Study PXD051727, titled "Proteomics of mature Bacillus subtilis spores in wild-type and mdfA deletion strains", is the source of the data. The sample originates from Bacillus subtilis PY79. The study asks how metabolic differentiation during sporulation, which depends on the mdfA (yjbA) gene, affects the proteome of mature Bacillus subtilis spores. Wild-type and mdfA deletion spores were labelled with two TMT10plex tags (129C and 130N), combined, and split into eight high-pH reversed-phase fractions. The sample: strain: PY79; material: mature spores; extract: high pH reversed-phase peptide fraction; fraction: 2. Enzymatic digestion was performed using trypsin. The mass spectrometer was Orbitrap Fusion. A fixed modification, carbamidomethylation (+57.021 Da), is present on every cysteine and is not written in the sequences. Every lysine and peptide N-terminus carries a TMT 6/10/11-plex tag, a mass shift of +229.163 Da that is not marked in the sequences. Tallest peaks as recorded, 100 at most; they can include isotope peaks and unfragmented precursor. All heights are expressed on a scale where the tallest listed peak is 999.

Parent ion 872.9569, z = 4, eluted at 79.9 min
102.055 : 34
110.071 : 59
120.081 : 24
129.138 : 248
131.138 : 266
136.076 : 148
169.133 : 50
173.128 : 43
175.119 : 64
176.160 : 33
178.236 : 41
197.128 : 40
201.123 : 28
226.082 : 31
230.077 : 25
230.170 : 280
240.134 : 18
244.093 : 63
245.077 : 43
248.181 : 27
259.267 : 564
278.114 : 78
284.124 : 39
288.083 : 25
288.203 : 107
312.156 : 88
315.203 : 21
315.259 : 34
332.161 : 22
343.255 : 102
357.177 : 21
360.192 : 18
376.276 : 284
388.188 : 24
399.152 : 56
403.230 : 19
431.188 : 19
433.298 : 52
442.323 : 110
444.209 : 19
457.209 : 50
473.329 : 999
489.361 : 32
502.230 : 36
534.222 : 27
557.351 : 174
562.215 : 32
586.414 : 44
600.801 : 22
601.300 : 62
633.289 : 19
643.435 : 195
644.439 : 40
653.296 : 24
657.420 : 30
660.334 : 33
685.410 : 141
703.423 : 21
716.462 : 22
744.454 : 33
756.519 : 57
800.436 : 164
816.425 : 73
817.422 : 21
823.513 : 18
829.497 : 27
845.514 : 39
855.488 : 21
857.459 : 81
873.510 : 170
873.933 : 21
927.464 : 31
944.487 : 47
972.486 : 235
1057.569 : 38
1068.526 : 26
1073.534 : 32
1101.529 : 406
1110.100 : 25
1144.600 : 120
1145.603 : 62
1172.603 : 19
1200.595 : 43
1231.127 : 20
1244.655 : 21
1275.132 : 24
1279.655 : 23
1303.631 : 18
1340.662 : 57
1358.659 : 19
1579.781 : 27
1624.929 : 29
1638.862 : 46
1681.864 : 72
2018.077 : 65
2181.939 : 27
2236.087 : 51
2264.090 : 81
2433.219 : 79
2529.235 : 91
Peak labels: 376.276 is y1 | 473.329 is y2 | 586.414 is y3 | 829.497 is y5 | 1624.929 is y12 | 2018.077 is y15 | 343.255 is b1 | 442.323 is b2 | 557.351 is b3 | 685.410 is b4 | 800.436 is b5 | 857.459 is b6 | 972.486 is b7 | 1101.529 is b8 | 1200.595 is b9 | 1358.659 is b11 | 2264.090 is b18 | 1057.569 is y16-NH3++ | 1340.662 is b11-H2O | 2529.235 is b21-H2O | 315.259 is a1 | 944.487 is a7 | 1073.534 is a8 | 1172.603 is a9 | 2236.087 is a18 | 169.133 is PV-CO internal | 173.128 is SL-CO internal | 197.128 is PV internal | 201.123 is SL internal | 244.093 is DQ internal | 245.077 is DE internal | 288.083 is N[+0.9840]GD internal | 357.177 is INE internal | 444.209 is SINE internal | 102.055 is Imm-E | 136.076 is Imm-Y | 230.170 is cleaved tag | 129.138 is reporter ion | 131.138 is reporter ion
Possible identities: {"IVDQN[+0.9840]GDEVASLYTENREPVSINEIPK": 0.99}
Calculated monoisotopic mass: 3487.8088 Da
Mass error: -3.0 ppm
Bonds covered: 17 of 26
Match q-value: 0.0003
Protein: Penicillin-binding protein 1F (pbpF, P38050)
Residues: 51-77
Protein's organism: Bacillus subtilis
Order not fixed by the main ion series: A10-S11, Y13-E15, N16-E18, P19-I22, N23-E24